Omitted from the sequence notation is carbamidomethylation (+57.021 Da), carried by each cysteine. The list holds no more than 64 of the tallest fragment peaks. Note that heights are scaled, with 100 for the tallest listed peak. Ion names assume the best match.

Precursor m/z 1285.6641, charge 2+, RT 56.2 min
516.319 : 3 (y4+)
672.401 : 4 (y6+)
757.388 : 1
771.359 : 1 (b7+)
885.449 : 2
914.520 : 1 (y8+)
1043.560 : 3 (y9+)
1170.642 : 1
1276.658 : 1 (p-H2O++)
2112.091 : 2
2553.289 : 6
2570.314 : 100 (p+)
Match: TENIAQNIVMDGAGIELEGVEIVR
Assignment confidence: 0.60
Other candidates: anything else (confidence 0.40)
Precursor neutral mass: 2569.314 Da

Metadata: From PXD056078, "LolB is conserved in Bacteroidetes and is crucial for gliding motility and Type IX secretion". The sample was prepared from Flavobacterium johnsoniae. Proteolysis was carried out with trypsin. For these measurements the instrument was timsTOF Pro.